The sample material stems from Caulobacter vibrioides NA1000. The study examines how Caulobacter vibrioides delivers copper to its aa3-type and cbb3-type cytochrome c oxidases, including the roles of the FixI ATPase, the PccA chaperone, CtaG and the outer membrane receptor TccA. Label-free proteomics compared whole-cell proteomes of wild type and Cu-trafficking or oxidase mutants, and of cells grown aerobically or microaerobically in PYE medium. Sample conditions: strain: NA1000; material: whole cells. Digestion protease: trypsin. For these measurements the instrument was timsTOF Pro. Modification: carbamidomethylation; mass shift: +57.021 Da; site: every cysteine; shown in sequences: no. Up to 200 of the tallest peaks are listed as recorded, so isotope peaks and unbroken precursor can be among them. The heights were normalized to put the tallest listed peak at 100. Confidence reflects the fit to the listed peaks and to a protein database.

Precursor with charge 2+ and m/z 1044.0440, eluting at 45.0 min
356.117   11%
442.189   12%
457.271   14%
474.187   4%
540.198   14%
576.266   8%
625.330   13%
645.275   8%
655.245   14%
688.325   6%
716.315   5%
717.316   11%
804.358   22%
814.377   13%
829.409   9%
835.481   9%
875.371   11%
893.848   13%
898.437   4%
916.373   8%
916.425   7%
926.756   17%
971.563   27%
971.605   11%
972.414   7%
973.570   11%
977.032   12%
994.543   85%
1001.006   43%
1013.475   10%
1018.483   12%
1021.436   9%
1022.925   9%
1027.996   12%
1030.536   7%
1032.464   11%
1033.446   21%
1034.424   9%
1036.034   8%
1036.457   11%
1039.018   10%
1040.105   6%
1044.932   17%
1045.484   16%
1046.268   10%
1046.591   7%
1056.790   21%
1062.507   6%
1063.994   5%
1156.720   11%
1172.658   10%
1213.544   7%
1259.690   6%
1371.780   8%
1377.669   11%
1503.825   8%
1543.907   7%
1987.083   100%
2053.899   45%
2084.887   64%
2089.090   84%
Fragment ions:
474.187  b5
688.325  a7
716.315  b7
829.409  b8
898.437  b9-H2O
916.425  b9
971.563  y8
1213.544  b12
1371.780  y12
Proposed peptides:
  AGDETLELSEAPQTLMLIR (90%)
Mods: none | Molecular formula: C89H151N23O32S | Matched intensity: 8% | Cleavages seen: 6 of 18 | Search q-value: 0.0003